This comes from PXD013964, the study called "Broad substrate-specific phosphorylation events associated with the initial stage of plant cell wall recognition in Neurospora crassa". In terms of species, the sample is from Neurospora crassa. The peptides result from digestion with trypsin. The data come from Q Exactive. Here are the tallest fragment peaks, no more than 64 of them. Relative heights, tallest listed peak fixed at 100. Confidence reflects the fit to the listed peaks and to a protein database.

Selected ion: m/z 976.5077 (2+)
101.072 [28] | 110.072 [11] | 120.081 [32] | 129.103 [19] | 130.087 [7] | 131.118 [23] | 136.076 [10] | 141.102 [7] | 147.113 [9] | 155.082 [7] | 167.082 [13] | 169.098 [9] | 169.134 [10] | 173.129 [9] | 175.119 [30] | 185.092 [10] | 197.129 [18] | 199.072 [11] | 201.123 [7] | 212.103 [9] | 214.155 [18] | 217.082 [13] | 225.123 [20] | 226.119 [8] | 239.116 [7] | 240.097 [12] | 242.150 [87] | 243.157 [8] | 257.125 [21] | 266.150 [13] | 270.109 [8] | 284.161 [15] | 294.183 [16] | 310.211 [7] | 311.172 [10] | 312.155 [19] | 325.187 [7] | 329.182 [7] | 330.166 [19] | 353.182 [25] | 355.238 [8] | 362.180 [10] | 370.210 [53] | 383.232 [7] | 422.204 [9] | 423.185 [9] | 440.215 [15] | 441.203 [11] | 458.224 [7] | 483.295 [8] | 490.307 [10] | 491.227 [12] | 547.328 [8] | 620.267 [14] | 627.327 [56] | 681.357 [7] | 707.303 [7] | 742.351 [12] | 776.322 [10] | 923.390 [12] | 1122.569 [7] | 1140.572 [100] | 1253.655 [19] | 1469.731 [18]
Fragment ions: 1140.57: y_10 | 242.15: b_2 | 627.33: y_5 | 370.21: b_3 | 120.08: imm. F | 175.12: y_1 | 101.07: imm. Q | 353.18: b_3-NH3 | 257.13: internal QQ | 225.12: b_2-NH3 | 330.17: internal LSE | 312.16: internal LSE-H2O | 1253.66: y_11 | 1469.73: y_13 | 214.16: a_2 | 217.08: internal SE | 742.35: y_6 | 199.07: internal SE-H2O | 311.17: internal QLS-H2O | 136.08: imm. Y | 173.13: internal LS-CO | 483.30: b_4 | 1122.57: y_10-H2O | 201.12: internal LS | 329.18: internal QLS | 681.36: b_6-H2O | 458.22: internal QLSE
Proposed sequence: LQQLSELPTTVDFAAYR - 0.99
Elemental formula: C88H138N22O28 | Error: -2.2 ppm | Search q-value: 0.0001 | Protein: ATP synthase subunit d, mitochondrial (atp7, Q7SI16) | Location: 43-59 | Protein's organism: Neurospora crassa | Stretches of unproven order: L1-Q2, S5-E6, P8-V11, F13-Y16